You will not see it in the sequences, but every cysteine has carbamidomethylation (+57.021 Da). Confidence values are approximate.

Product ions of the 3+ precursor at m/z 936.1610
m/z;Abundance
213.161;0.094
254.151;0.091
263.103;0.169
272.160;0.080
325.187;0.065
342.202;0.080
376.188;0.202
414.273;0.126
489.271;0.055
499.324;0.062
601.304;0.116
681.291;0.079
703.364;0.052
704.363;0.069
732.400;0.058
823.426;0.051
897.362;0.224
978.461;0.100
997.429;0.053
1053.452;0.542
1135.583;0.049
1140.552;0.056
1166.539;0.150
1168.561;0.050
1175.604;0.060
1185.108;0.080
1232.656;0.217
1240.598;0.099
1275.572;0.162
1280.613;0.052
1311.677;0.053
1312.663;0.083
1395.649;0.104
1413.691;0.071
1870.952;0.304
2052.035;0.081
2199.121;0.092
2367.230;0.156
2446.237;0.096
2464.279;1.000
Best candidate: IASAPPAFTFGQTNRSPAFLGNFPLGK [probable]
PTMs: none
Elemental formula: C131H196N34O35
Mass error: +0.3 ppm
Organism: Danio rerio
Neutral mass: 2805.461 Da
Residues whose order the peaks leave open: I1-A2, T9-L20, G21-F23, P24-K27
Peak annotations: 254.151 = b3-H2O | 272.160 = b3 | 325.187 = b4-H2O | 414.273 = y4 | 732.400 = y7 | 1135.583 = y21^2 | 1175.604 = y22-NH3^2 | 1232.656 = y23^2 | 1311.677 = y25^2 | 2052.035 = y19 | 2199.121 = y20 | 2367.230 = y22 | 2446.237 = y23-H2O | 2464.279 = y23

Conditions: The sample under study is from Danio rerio. Experimental condition: material: regenerating mandible tissue. The digest was prepared with trypsin. MS used: Q Exactive HF. The software merged each recognised isotope cluster into one peak at charge 1.